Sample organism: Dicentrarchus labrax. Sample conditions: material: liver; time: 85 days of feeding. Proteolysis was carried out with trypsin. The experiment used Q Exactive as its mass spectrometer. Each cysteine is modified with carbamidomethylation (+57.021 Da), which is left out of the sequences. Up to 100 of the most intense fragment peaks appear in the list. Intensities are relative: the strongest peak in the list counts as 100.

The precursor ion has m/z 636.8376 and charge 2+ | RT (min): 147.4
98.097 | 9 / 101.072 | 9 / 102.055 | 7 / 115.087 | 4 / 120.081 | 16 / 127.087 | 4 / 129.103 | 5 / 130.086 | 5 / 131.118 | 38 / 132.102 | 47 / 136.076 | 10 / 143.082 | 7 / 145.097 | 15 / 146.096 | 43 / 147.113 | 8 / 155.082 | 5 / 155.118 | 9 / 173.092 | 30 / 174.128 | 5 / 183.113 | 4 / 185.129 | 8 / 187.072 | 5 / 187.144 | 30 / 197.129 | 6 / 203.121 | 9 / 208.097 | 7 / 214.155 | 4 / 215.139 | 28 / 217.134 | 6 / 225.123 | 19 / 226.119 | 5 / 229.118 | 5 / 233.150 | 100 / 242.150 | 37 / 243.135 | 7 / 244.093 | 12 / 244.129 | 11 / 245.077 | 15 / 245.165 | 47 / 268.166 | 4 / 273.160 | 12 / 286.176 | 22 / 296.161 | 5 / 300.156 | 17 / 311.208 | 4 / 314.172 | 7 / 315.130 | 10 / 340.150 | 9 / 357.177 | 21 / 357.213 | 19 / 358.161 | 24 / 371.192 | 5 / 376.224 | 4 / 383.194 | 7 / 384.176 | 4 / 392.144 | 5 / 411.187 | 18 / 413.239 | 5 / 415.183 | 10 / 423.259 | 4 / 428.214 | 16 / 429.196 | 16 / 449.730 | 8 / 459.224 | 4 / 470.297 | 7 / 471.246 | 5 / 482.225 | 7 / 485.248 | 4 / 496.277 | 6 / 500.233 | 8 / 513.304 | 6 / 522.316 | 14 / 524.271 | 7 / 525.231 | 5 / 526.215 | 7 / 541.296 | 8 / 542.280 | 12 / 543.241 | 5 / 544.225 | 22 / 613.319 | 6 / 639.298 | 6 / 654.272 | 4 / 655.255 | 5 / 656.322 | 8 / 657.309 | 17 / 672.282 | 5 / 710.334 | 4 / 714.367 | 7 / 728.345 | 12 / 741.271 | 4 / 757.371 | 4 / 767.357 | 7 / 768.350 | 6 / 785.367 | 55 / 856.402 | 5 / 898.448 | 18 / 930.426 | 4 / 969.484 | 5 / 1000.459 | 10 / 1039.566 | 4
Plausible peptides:
1. LQDALDELAATI (0.99)
Elemental formula: C55H93N13O21
Mass error: -0.2 ppm
Backbone bonds with an ion: 10 of 11
Order not shown by the fragments: L1-Q2
Annotated peaks:
y2 233.15
b7 785.37
y1 132.10
b2 242.15
y2-H2O 215.14
internal-LDE 358.16
y3-H2O 286.18
b3 357.18
b2-NH3 225.12
y4-H2O 357.21
b8 898.45
b4-NH3 411.19
internal-DAL 300.16
internal-ALDE 429.20
b4 428.21
internal-AAT 244.13
internal-QDA 315.13
internal-DALD 415.18
Imm-Q 101.07
b3-NH3 340.15
b6 656.32
b5 541.30
b5-NH3 524.27
b7-H2O 767.36
Imm-E 102.06
internal-ELA 314.17
y7-H2O 714.37
y5-H2O 470.30
b6-NH3 639.30
a5 513.30
b9 969.48
internal-AAT-H2O 226.12
internal-ELA-H2O 296.16
internal-LDEL 471.25
a7 757.37
a2 214.16